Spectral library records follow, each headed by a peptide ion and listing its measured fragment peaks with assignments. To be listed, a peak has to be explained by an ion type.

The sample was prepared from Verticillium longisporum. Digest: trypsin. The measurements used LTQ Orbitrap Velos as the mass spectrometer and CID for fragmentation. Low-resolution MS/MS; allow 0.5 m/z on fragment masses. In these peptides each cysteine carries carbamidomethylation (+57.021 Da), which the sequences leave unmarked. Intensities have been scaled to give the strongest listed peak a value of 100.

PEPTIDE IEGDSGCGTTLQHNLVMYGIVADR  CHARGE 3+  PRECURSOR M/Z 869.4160
361.27 (4) y3 | 460.26 (9) y4 |
573.41 (6) y5 | 630.37 (28) y6 |
631.47 (8) y6 isotope | 678.93 (6) b13++ |
758.60 (7) y13++ | 792.29 (18) b15++ |
793.38 (32) y7 | 794.50 (4) y7 isotope |
831.92 (9) y23+++ | 833.20 (25) b16-H2O++ or b16-NH3++ |
842.02 (38) b16++ | 924.46 (57) y8 |
925.55 (12) y8 isotope | 944.73 (16) y17++ |
988.78 (14) b18++ | 1023.60 (32) y9 |
1053.17 (24) y19++ | 1074.01 (15) b20++ |
1096.78 (57) y20++ | 1154.04 (4) y21++ |
1173.64 (10) y22-H2O++ | 1182.62 (100) y22++ |
1216.48 (6) b23++ | 1219.46 (5) b12 |
1250.81 (8) y11
Estimated confidence: 99%

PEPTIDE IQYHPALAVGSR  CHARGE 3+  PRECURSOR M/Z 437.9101
242.31 (11) b2 | 319.19 (25) y3 |
355.76 (7) b6++ | 385.79 (14) y8++ |
412.29 (26) b7++ | 418.47 (14) y4 |
536.06 (100) y10++ | 542.33 (8) b4 |
600.24 (28) y11++ | 710.71 (6) b6 |
770.71 (16) y8
Estimated confidence: 99%

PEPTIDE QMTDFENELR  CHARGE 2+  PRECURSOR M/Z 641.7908
288.33 (3) y2 | 417.32 (3) y3 |
512.37 (5) y8++ | 531.36 (6) y4 |
623.35 (10) b5 | 632.92 (100) precursor-H2O++ |
660.44 (8) y5 | 807.41 (6) y6 |
922.42 (3) y7 | 978.32 (4) b8-NH3 |
1023.63 (4) y8
Estimated confidence: 99%

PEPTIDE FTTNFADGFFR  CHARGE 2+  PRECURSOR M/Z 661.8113
322.36 (24) y2 | 332.29 (9) b3-H2O |
469.38 (12) y3 | 526.34 (46) y4 |
537.83 (22) y9++ | 594.32 (25) b5-NH3 |
595.16 (11) b5-NH3 isotope | 611.30 (33) b5 |
641.41 (52) y5 | 694.40 (10) y6-H2O |
712.42 (100) y6 | 859.50 (52) y7 |
973.58 (27) y8 | 1074.52 (60) y9
Estimated confidence: 99%

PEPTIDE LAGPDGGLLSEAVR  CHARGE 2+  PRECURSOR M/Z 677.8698
345.38 (15) y3 | 454.20 (5) b5 |
474.37 (6) y4 | 550.44 (8) b7-H2O |
557.74 (31) y11++ | 561.30 (20) y5 |
586.15 (100) y12++ | 656.37 (4) y6-H2O |
663.32 (7) b8-H2O | 776.53 (6) b9-H2O |
794.51 (4) b9 | 901.55 (32) y9 |
902.54 (9) y9 isotope
Estimated confidence: 99%